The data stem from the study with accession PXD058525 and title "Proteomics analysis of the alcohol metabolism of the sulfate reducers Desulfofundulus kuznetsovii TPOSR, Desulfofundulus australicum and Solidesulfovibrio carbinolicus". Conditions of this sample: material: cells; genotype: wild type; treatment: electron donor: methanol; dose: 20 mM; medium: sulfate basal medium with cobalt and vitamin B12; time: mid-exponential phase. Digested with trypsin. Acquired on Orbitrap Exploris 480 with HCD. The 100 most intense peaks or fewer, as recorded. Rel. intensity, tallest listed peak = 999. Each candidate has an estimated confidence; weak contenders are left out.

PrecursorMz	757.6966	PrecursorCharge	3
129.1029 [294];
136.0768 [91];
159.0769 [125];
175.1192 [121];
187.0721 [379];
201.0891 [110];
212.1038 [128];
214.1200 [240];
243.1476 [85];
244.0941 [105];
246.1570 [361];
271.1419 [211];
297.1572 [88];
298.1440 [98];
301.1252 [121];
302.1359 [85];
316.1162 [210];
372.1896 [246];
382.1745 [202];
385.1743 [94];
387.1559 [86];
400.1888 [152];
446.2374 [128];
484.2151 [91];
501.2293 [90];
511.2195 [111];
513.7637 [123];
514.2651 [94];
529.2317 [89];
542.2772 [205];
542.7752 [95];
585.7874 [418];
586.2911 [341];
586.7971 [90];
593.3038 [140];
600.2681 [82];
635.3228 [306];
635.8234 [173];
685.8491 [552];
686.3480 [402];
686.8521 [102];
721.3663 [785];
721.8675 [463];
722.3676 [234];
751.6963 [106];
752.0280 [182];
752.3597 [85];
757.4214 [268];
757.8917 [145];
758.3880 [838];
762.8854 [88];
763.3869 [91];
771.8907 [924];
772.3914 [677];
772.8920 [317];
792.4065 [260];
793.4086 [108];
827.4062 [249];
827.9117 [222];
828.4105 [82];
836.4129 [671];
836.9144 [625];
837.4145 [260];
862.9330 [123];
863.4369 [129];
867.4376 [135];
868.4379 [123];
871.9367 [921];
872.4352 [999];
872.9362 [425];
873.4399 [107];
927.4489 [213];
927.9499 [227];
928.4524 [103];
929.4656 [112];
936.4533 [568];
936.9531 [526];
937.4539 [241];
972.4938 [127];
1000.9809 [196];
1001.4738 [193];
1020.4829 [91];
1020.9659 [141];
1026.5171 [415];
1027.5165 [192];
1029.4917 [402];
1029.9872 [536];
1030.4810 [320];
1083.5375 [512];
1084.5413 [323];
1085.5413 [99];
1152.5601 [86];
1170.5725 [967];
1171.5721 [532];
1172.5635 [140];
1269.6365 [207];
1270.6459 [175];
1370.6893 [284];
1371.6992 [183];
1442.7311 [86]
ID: GGVGEEAETATVSGPHAQFAEAR
Confidence: 99%
Not ruled out: none found
Modified residues: none | Monoisotopic mass: 2270.0564 Da | Mass error: +5.1 ppm | Matched intensity: 87% | Backbone bonds with an ion: 18 of 22 | Observed mass: 2270.068 Da
Annotation:
| m/z | ion |
|---|---|
| 175.12 | y_1 +R |
| 246.16 | y_2 +A |
| 446.24 | y_4 +AE |
| 593.30 | y_5 +F |
| 297.16 | y_5^2 |
| 721.37 | y_6 +Q |
| 792.41 | y_7 +A |
| 929.47 | y_8 +H |
| 1026.52 | y_9 +P |
| 513.76 | y_9^2 |
| 1083.54 | y_10 +G |
| 542.28 | y_10^2 |
| 1170.57 | y_11 +S |
| 585.79 | y_11^2 |
| 1269.64 | y_12 +V |
| 635.32 | y_12^2 |
| 1370.69 | y_13 +T |
| 685.85 | y_13^2 |
| 771.89 | y_15^2 +TA |
| 836.41 | y_16^2 +E |
| 871.94 | y_17^2 +A |
| 936.45 | y_18^2 +E |
| 1000.98 | y_19^2 +E |
| 1029.49 | y_20^2 +G |
| 214.12 | b_3 +GGV |
| 271.14 | b_4 +G |
| 400.19 | b_5 +E |
| 529.23 | b_6 +E |
| 600.27 | b_7 +A |
| 1152.56 | y_11-H2O |
| 762.89 | y_15-H2O^2 |
| 763.39 | y_15-NH3^2 |
| 827.41 | y_16-H2O^2 |
| 862.93 | y_17-H2O^2 |
| 927.45 | y_18-H2O^2 |
| 1020.48 | y_20-H2O^2 |
| 1020.97 | y_20-NH3^2 |
| 382.17 | b_5-H2O |
| 511.22 | b_6-H2O |
| 243.15 | a_4 |
| 372.19 | a_5 |
| 751.70 | precursor-H2O^3 |
| 752.03 | precursor-NH3^3 |
| 159.08 | int GE-CO |
| 187.07 | int GE |
| 201.09 | int EA |
| 302.14 | int AET |
| 316.12 | int GEE |
| 387.16 | int GEEA |
| 514.27 | y_9^2 13C |
| 542.78 | y_10^2 13C |
| 586.29 | y_11^2 13C |
| 586.80 | y_11^2 13C2 |
| 635.82 | y_12^2 13C |
| 686.35 | y_13^2 13C |
| 686.85 | y_13^2 13C2 |
| 722.37 | y_6 13C |
| 752.36 | precursor-NH3^3 13C |
| 772.39 | y_15^2 13C |
| 772.89 | y_15^2 13C2 |
| 793.41 | y_7 13C |
| 827.91 | y_16-H2O^2 13C |
| 828.41 | y_16-H2O^2 13C2 |
| 836.91 | y_16^2 13C |
| 837.41 | y_16^2 13C2 |
| 863.44 | y_17-H2O^2 13C |
| 872.44 | y_17^2 13C |
| 872.94 | y_17^2 13C2 |
| 873.44 | y_17^2 13C3 |
| 927.95 | y_18-H2O^2 13C |
| 928.45 | y_18-H2O^2 13C2 |
| 936.95 | y_18^2 13C |
| 937.45 | y_18^2 13C2 |
| 1001.47 | y_19^2 13C |
| 1027.52 | y_9 13C |
| 1029.99 | y_20^2 13C |
| 1030.48 | y_20^2 13C2 |
| 1084.54 | y_10 13C |
| 1085.54 | y_10 13C2 |
| 1171.57 | y_11 13C |
| 1270.65 | y_12 13C |
| 1371.70 | y_13 13C |